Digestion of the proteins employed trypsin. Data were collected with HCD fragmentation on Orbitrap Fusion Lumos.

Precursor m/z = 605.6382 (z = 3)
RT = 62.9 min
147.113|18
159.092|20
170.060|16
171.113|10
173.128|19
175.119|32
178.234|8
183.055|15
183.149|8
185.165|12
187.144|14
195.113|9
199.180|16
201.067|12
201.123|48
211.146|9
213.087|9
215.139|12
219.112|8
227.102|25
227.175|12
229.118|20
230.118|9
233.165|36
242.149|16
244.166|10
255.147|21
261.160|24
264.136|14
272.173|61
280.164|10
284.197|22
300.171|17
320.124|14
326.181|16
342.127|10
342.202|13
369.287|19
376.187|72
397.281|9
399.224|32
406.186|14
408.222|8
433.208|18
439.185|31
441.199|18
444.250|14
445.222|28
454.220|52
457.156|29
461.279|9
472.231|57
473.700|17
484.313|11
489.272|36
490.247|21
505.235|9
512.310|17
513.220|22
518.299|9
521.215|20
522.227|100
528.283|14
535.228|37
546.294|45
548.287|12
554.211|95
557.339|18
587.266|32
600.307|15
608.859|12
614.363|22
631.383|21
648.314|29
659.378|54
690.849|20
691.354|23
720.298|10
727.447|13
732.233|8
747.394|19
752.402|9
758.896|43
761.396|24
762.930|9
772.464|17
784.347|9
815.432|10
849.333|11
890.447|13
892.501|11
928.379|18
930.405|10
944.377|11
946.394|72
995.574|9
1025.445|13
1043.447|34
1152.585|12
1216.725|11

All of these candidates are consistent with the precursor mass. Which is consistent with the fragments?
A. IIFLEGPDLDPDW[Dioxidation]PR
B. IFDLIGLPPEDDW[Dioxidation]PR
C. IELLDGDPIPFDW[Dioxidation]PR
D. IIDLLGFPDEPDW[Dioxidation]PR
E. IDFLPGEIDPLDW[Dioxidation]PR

Result: B, IFDLIGLPPEDDW[Dioxidation]PR. b and y ions matched in the spectrum: 4 for A, 14 for B, 3 for C, 10 for D and 6 for E.

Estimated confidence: 90%
Interpreted peaks: 522.227 = y8^2, 554.211 = internal-PPEDD, 946.394 = y7, 376.187 = b3, 272.173 = y2, 472.231 = y3-18, 659.378 = b6, 233.165 = a2, 489.272 = b4, 1043.447 = y8, 175.119 = y1, 399.224 = internal-DLIG, 439.185 = internal-PPED, 457.156 = internal-PEDD, 261.160 = b2, 513.220 = y8-18^2, 284.197 = internal-LIG, 631.383 = a6, 490.247 = y3, 255.147 = y2-17, 159.092 = immonium W, 928.379 = y7-18, 473.700 = y7^2, 772.464 = b7, 342.202 = internal-DLI, 1025.445 = y8-18, 849.333 = y6, 720.298 = y5, 461.279 = a4, 397.281 = internal-LIGL